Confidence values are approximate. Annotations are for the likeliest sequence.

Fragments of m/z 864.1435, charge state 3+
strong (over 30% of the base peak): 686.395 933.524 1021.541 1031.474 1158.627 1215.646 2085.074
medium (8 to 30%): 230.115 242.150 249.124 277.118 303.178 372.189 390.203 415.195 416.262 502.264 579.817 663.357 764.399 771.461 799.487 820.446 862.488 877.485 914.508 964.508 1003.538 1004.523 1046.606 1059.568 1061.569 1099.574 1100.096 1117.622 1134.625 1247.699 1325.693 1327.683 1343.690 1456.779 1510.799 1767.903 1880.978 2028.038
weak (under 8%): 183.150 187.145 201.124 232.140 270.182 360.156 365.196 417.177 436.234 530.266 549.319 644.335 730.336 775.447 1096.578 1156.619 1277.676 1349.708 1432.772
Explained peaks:
232.140 → y2
303.178 → y3
416.262 → y4
686.395 → y7
799.487 → y8
914.508 → y9
1061.569 → y10
1158.627 → y11
579.817 → y11++
1215.646 → y12
1343.690 → y13
1456.779 → y14
365.196 → b3
436.234 → b4
549.319 → b5
663.357 → b6
764.399 → b7
877.485 → b8
964.508 → b9
1021.541 → b10
1134.625 → b11
1247.699 → b12
1432.772 → b14
1325.693 → y13-H2O
1003.538 → b10-H2O
1004.523 → b10-NH3
502.264 → b10-H2O++
1117.622 → b11-NH3
201.124 → internal-LS
242.150 → internal-LQ
360.156 → internal-PFD
417.177 → internal-GPFD
Assignment: NIHAINTLSGILQGPFDLGNVLAGR [99%]
Mods: none | Elemental formula: C115H188N34O34 | Calculated monoisotopic mass: 2589.4027 Da | Share of listed intensity explained: 53% | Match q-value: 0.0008 | Taxon: Danio rerio | Precursor neutral mass: 2589.409 Da | Order not fixed by the main ion series: N1-H3, G19-V21, G24-R25

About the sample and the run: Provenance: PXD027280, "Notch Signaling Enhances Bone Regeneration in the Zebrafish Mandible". The sample originates from Danio rerio. The sample: material: regenerating mandible tissue. Proteolysis: trypsin. The spectra were recorded on Q Exactive HF. The peak lists were processed by MaxQuant, which moves fragments of known charge to their 1+ m/z.